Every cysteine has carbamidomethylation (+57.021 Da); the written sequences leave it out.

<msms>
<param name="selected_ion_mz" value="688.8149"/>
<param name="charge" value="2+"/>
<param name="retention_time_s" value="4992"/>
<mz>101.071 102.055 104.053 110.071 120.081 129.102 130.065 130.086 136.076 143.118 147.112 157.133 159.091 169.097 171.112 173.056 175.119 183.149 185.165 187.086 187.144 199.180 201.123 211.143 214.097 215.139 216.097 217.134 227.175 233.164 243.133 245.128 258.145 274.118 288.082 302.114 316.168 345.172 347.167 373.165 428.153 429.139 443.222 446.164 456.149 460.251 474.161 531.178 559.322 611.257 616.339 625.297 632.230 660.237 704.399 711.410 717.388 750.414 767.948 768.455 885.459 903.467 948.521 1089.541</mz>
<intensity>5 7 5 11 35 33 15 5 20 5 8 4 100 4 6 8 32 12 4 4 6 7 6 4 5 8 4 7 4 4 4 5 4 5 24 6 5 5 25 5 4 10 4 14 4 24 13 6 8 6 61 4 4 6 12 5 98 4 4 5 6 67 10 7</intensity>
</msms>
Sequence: DGDWWTGVIGDR (almost certain, 99%)
Formula: C61H85N17O20
Precursor mass error: -0.3 ppm
Share of listed intensity explained: 63%
Bonds covered: 9 of 11
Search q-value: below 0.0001
Neutral mass: 1375.615 Da
Interpreted peaks:
| m/z | ion |
|---|---|
| 143.118 | internal IG-CO |
| 159.091 | imm W |
| 171.112 | internal IG |
| 173.056 | b(2) |
| 175.119 | y(1) |
| 258.145 | internal TGV |
| 274.118 | internal DW-CO |
| 288.082 | b(3) |
| 302.114 | internal DW |
| 345.172 | internal WW-CO |
| 347.167 | y(3) |
| 373.165 | internal WW |
| 443.222 | y(4)-NH3 |
| 446.164 | a(4) |
| 456.149 | b(4)-H2O |
| 460.251 | y(4) |
| 474.161 | b(4) |
| 559.322 | y(5) |
| 616.339 | y(6) |
| 660.237 | b(5) |
| 717.388 | y(7) |
| 885.459 | y(8)-H2O |
| 903.467 | y(8) |
| 1089.541 | y(9) |

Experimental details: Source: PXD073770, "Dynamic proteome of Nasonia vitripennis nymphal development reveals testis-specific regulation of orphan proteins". Species of origin: Nasonia vitripennis. For digestion, trypsin was used. Acquisition was done on Q Exactive HF.